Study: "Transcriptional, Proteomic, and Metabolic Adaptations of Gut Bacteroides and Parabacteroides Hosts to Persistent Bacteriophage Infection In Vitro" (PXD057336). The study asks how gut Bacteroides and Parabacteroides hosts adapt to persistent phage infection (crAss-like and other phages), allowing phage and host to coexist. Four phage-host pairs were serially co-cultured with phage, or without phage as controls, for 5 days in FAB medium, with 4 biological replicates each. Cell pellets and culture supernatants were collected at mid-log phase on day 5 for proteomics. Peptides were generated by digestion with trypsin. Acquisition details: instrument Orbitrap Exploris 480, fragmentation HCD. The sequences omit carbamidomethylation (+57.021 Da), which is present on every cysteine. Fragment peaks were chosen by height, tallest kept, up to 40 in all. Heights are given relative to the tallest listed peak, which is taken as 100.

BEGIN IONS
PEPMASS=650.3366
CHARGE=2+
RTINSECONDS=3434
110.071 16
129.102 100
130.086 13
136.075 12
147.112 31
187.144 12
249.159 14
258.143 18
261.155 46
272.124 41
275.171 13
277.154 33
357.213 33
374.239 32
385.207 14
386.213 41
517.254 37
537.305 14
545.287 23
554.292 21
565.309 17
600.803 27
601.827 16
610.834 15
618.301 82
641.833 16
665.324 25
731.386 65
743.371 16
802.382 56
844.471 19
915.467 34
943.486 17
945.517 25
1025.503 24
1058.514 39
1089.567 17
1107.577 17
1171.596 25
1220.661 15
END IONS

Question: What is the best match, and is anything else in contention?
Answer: VGDILHNFEQK
Certainty: 0.99

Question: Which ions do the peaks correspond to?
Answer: 147.11 -> y1 | 275.17 -> y2 | 665.32 -> y5 | 802.38 -> y6 | 915.47 -> y7 | 600.80 -> y10++ | 272.12 -> b3 | 385.21 -> b4 | 1025.50 -> b9 | 130.09 -> y1-NH3 | 258.14 -> y2-NH3 | 731.39 -> b7-H2O | 129.10 -> a2 | 110.07 -> imm(H)
Looks chimeric with: LKDAHPGSTVTILTMGPGR (3+, m/z 651.02): 357.21 -> b3 | 386.21 -> y4 | 517.25 -> y5 | 565.31 -> b5 | 618.30 -> y6 | 844.47 -> y8 | 945.52 -> y9 | 1107.58 -> b11 | 1220.66 -> b12